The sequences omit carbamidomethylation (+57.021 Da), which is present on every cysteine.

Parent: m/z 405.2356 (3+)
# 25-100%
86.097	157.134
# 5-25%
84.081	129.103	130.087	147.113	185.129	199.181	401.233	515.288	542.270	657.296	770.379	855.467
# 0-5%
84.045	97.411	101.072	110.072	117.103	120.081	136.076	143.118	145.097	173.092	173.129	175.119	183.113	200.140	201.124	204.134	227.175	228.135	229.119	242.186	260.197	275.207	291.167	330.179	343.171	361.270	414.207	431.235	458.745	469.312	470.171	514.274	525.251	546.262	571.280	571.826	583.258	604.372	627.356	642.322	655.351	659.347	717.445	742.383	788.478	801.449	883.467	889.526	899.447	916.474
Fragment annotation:
y1	147.113
y2	260.197
y7++	401.233
y8++	458.745
y9++	515.288
y10++	571.826
b2	185.129
y1-H2O	129.103
y1-NH3	130.087
y2-H2O	242.186
a2	157.134
internal-LL-CO	199.181
internal-LD-CO	201.124
internal-LL	227.175
internal-LD	229.119
internal-DAR	343.171
internal-ARDA	414.207
immonium Q-NH3	84.045
immonium K-NH3	84.081
immonium L/I	86.097
immonium Q	101.072
Top candidate: ALLDARDAQIK
Chance of being right: 0.50
Other possibilities: AILDARDAQIK - 0.50
The I/L forms fit the peaks equally well.

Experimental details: Protease for the digest: trypsin. MS instrument: Q Exactive | fragmentation: HCD.